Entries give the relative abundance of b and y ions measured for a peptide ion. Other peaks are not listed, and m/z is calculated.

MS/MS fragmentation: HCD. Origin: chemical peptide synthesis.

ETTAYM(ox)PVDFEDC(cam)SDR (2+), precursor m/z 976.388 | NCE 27
- 175.12	3% y1
- 332.15	3% b3
- 377.18	1% y3
- 403.18	6% b4
- 537.21	5% y4
- 566.25	6% b5
- 620.25	6% y10^2
- 652.24	5% y5
- 693.77	9% y11^2
- 713.28	8% b6
- 775.30	3% y12^2
- 781.28	5% y6
- 861.34	2% y14^2
- 928.35	10% y7
- 1043.37	16% y8
- 1142.44	4% y9
- 1239.49	100% y10
- 1386.53	19% y11
- 1549.59	10% y12
- 1620.63	2% y13

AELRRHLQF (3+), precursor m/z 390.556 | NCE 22
- 166.09	25% y1
- 201.09	3% b2
- 294.14	1% y2
- 382.22	15% b6^2
- 438.76	26% b7^2
- 485.29	16% y7^2
- 502.79	100% b8^2
- 549.81	12% y8^2
- 626.37	1% b5

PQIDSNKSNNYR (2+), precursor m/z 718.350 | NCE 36
- 175.12	9% y1
- 226.12	100% b2
- 338.18	7% y2
- 339.20	12% b3
- 452.23	4% y3
- 454.23	8% b4
- 491.74	6% y8^2
- 541.26	2% b5
- 549.25	7% y9^2
- 566.27	4% y4
- 605.79	3% y10^2
- 653.30	38% y5
- 669.82	7% y11^2
- 781.40	18% y6
- 895.44	15% y7
- 982.47	55% y8
- 1097.50	61% y9
- 1210.58	52% y10
- 1338.64	10% y11

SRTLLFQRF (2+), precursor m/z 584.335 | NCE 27
- 166.09	17% y1
- 244.14	28% b2
- 322.19	11% y2
- 345.19	6% b3
- 450.25	11% y3
- 458.27	11% b4
- 501.80	100% b8^2
- 540.82	11% y8^2
- 571.36	50% b5
- 597.31	44% y4
- 710.40	39% y5
- 718.42	33% b6
- 823.48	22% y6
- 846.48	28% b7
- 924.53	72% y7

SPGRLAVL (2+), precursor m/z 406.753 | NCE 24
- 132.10	51% y1
- 185.09	9% b2
- 231.17	23% y2
- 291.67	32% b6^2
- 341.21	61% b7^2
- 363.24	74% y7^2
- 398.21	3% b4
- 511.30	5% b5
- 582.34	83% b6
- 628.41	41% y6
- 681.40	100% b7
- 725.47	8% y7

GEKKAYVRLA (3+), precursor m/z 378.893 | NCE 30
- 187.07	13% b2
- 203.14	3% y2
- 257.65	10% b5^2
- 311.19	6% y5^2
- 315.17	2% b3
- 339.18	3% b6^2
- 359.24	49% y3
- 410.76	11% y7^2
- 443.26	6% b4
- 458.31	100% y4
- 466.77	8% b8^2
- 474.80	31% y8^2
- 514.30	9% b5
- 621.37	60% y5
- 692.41	57% y6
- 820.50	20% y7

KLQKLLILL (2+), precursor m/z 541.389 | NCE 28
- 132.10	10% y1
- 242.19	7% b2
- 245.19	63% y2
- 358.27	3% y3
- 362.76	7% b6^2
- 370.24	21% b3
- 419.30	43% b7^2
- 475.84	51% b8^2
- 498.34	7% b4
- 611.42	14% b5
- 712.53	6% y6
- 724.51	35% b6
- 837.59	100% b7
- 840.59	13% y7
- 950.68	15% b8
- 953.68	12% y8

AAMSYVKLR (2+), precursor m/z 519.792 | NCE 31
- 143.08	17% b2
- 175.12	10% y1
- 274.12	6% b3
- 288.20	8% y2
- 339.72	9% y5^2
- 361.15	6% b4
- 383.23	30% y6^2
- 416.30	24% y3
- 448.75	56% y7^2
- 484.27	30% y8^2
- 515.37	40% y4
- 524.22	2% b5
- 678.43	44% y5
- 765.46	100% y6
- 896.50	45% y7
- 967.54	4% y8